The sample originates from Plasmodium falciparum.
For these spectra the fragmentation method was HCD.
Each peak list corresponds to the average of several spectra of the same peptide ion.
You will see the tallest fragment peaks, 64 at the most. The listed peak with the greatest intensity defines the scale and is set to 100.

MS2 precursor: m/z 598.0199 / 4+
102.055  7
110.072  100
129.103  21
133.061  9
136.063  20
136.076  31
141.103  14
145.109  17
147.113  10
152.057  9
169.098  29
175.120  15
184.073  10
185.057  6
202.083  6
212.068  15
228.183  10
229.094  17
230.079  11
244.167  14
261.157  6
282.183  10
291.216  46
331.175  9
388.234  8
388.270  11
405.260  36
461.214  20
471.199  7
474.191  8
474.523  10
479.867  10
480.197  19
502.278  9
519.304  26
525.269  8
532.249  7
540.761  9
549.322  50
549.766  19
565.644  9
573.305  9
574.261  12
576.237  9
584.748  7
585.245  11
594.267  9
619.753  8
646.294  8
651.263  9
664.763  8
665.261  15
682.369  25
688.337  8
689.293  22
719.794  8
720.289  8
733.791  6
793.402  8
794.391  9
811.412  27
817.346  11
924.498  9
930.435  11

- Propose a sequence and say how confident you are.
  [iTRAQ4plex]-SNDNNHNNNC[Carbamidomethyl]HIEYNNK[iTRAQ4plex] - 0.99

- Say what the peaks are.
  110.072 H immonium, 291.216 y(1), 405.260 y(2), 136.076 Y immonium, 811.412 y(5), 519.304 y(3), 682.369 y(4), 461.214 b(3), 480.197 NNHN internal, 145.109 cleaved tag, 229.094 NN internal, 230.079 ND internal, 924.498 y(6), 576.237 b(9)-NH3++, 794.391 y(5)-NH3, 502.278 y(3)-NH3, 793.402 y(5)-H2O, 664.763 b(10)++, 388.234 y(2)-NH3, 584.748 b(9)++, 102.055 E immonium, 202.083 ND-CO internal

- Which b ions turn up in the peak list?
  b3, b9 and b10.

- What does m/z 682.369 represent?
  m/z 682.369 = y(4); the last 4 residues (YNNK), charge 1+.